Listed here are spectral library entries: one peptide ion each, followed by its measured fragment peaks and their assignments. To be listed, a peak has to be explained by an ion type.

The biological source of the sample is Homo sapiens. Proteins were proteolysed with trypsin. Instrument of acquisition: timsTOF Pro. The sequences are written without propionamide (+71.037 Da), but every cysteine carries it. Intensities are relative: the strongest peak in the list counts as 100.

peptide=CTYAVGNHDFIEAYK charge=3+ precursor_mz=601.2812
682.333 (100) y12^2
647.321 (85) y11^2 13C
885.434 (81) y7
646.817 (80) y11^2
764.371 (76) y13^2 13C
763.871 (71) y13^2
597.786 (64) y10^2 13C
597.288 (61) y10^2
770.409 (50) y6
1193.560 (38) y10
814.391 (28) y14^2
1022.492 (27) y8
381.215 (27) y3
510.259 (23) y4
Confidence: 99%

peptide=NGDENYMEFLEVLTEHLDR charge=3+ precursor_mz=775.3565
883.460 (100) y7
770.378 (92) y6
982.532 (90) y8
816.409 (69) y13^2
669.336 (62) y5
750.890 (60) y12^2
1111.569 (43) y9
540.287 (39) y4
556.297 (37) y9^2
693.247 (32) b6
741.882 (30) y12-H2O^2
898.442 (30) y14^2 13C
513.156 (28) b5-NH3
407.157 (25) int. ENY
287.099 (22) b3
897.947 (21) y14^2
519.243 (20) int. EFLE
442.237 (20) y7^2
954.965 (18) y15^2
676.216 (17) b6-NH3
1224.645 (17) y10
665.256 (15) a6
Confidence: 99%